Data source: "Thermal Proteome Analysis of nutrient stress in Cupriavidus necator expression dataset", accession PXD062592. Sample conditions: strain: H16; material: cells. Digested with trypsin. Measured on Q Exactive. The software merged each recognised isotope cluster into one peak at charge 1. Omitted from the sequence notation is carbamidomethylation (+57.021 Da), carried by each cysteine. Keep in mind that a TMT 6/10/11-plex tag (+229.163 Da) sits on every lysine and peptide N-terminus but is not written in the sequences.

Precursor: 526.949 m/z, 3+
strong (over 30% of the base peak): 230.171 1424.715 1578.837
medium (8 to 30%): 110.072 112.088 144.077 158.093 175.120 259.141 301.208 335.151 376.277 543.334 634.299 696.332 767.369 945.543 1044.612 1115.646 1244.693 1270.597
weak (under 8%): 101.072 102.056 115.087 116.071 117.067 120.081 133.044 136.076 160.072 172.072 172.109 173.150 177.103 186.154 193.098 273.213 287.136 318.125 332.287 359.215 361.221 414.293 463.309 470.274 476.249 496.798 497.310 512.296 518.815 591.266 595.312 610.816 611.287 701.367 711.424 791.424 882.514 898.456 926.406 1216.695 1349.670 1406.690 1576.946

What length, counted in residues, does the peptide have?
A total of 10 residues.

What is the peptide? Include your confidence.
EGGKDVAECR
Match confidence: 0.99
Alternatives: none found

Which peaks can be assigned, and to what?
175.120 is y1, 335.151 is y2, 634.299 is y5, 610.816 is y9^2+, 359.215 is b1, 945.543 is b5, 1044.612 is b6, 1115.646 is b7, 1244.693 is b8, 158.093 is y1-NH3, 318.125 is y2-NH3, 1216.695 is a8, 1578.837 is parent, 102.056 is immonium E, 112.088 is immonium R-NH3, 133.044 is immonium C(cam), 230.171 is whole tag

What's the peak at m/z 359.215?
mz=359.215; ion=b1; description=the first residue (E), charge 1+

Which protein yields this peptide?
Arginine biosynthesis bifunctional protein ArgJ (argJ, Q0K6N4), residues 290 to 299.